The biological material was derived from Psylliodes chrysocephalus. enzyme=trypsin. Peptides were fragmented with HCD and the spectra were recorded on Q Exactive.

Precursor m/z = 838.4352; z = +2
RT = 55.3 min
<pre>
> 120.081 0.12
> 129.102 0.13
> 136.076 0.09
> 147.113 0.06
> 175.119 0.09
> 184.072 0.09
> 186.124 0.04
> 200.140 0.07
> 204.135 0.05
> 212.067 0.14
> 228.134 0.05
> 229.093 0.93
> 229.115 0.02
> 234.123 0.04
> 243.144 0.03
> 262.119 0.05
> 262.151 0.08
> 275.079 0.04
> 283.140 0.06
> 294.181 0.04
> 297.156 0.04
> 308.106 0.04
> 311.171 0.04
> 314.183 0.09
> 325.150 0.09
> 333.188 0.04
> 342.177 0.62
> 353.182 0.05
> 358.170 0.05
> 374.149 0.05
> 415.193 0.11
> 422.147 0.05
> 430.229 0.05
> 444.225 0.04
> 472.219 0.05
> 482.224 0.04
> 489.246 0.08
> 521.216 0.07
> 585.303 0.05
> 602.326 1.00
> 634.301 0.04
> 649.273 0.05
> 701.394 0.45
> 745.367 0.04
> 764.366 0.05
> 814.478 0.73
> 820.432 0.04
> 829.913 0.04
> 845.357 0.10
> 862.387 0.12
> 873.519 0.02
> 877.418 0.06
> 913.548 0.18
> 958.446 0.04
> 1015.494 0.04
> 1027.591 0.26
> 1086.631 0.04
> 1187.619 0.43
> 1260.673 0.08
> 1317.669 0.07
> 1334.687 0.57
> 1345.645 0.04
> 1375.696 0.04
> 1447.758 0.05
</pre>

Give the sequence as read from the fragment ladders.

Precursor m/z = 838.4352, charge = 2+, neutral mass = 1674.856 Da.

y ladder, starting at 19.018 for water plus a proton, read from the C-terminus:
y1 175.119: +156.101 = R
y2 262.151: +87.032 = S
y3 333.188: +71.037 = A
y(n) 602.326: +269.138 = a gap, not read here
y(n) 701.394: +99.068 = V
y(n) 814.478: +113.084 = L/I
y(n) 913.548: +99.070 = V
y(n) 1027.591: +114.043 = N
y(n) 1187.619: +160.028 = C(+57.02)
y(n) 1334.687: +147.068 = F
From the last y ion to the intact peptide (MH+): 341.18 = a gap, not read here

In the b series, reading runs from the N-terminus and begins at a proton (1.007):
b2 229.093: +228.086 = tentatively M + P, or N + N, order unknown
b3 342.177: +113.084 = L/I
b4 489.246: +147.069 = F
b5 649.273: +160.027 = C(+57.02)
b7 862.387: +213.114 = tentatively G + R, or N + V, order unknown

Combined: {228.086}LFC[Carbamidomethyl]NVLV{269.138}ASR. These steps give only the mass of each gap. L is written for L/I.

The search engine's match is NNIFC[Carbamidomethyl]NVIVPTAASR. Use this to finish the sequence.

228.086 = NN (calculated 228.086)
269.138 = PTA (calculated 269.138)
Calculated mass 1674.851 Da; observed 1674.856 Da.

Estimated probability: 99%
Peaks accounted for: 120.081 immonium F, 175.119 y1, 200.140 int NI-CO, 212.067 b2-NH3, 228.134 int NI, 229.093 b2, 262.151 y2, 275.079 int C[Carbamidomethyl]N, 308.106 int FC[Carbamidomethyl], 314.183 a3, 325.150 b3-NH3, 333.188 y3, 342.177 b3, 374.149 int C[Carbamidomethyl]NV, 422.147 int FC[Carbamidomethyl]N, 472.219 b4-NH3, 489.246 b4, 521.216 int FC[Carbamidomethyl]NV, 585.303 y6-NH3, 602.326 y6, 649.273 b5, 701.394 y7, 814.478 y8, 829.913 precursor-NH3^2, 845.357 b7-NH3, 862.387 b7, 913.548 y9, 958.446 b8-NH3, 1027.591 y10, 1187.619 y11, 1317.669 y12-NH3, 1334.687 y12